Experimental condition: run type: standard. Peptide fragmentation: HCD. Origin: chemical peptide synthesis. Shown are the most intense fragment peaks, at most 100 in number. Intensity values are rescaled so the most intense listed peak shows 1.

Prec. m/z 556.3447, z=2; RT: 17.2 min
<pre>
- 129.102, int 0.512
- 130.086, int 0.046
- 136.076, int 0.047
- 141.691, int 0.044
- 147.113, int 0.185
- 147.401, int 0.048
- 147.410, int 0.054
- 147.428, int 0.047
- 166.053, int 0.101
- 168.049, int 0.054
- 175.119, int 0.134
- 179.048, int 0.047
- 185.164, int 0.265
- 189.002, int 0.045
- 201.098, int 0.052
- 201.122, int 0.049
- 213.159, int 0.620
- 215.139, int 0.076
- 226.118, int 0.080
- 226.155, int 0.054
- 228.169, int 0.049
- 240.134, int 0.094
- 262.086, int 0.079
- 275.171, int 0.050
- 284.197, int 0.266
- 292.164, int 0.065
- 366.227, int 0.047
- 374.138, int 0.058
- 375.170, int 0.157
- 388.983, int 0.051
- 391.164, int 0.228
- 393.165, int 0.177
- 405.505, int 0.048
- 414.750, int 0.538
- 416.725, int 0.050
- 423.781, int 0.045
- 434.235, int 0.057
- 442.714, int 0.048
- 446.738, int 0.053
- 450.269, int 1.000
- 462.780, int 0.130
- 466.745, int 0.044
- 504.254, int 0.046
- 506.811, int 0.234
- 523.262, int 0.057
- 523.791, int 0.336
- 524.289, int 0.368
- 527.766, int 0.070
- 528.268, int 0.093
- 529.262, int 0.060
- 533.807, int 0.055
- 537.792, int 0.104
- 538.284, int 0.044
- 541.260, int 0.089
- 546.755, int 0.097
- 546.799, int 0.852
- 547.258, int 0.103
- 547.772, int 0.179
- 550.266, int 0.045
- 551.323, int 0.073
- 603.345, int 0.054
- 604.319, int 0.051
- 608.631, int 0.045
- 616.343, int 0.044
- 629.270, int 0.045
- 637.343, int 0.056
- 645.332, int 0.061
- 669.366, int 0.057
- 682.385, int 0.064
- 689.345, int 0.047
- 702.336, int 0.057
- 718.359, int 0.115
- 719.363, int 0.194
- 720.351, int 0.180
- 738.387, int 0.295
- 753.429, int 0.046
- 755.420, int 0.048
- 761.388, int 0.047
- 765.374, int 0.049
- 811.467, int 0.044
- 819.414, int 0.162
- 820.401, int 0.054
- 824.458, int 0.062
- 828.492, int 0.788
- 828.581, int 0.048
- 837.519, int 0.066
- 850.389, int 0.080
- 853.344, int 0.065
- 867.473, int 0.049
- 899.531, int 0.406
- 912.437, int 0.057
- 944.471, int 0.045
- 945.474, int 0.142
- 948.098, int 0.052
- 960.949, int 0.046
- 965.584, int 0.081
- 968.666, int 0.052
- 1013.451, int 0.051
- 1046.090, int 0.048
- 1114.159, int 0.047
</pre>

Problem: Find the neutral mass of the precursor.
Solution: 1110.675 Da, obtained as 2 × (m/z − 1.00728).

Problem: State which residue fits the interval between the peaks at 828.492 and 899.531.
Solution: The residue mass of alanine (A) is 71.037, which matches the gap of 71.039.

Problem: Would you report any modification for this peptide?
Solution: No, none.

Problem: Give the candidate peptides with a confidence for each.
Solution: VLAPKQSLQK - secure

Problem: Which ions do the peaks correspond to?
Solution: 147.113 y1 +K, 275.171 y2 +Q, 603.345 y5 +QSL, 366.227 y6²⁺ +K, 828.492 y7 +P, 414.750 y7²⁺, 899.531 y8 +A, 450.269 y8²⁺, 506.811 y9²⁺ +L, 213.159 b2 +VL, 284.197 b3 +A, 837.519 b8, 965.584 b9 +Q, 129.102 y1-H2O, 130.086 y1-NH3, 811.467 y7-NH3, 185.164 a2, 682.385 int(PKQSLQ)

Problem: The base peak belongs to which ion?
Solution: The peak at m/z 450.269 is the ion y8²⁺, which here means the last 8 residues (APKQSLQK), charge 2+.

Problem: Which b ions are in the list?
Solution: b2, b3, b8 and b9.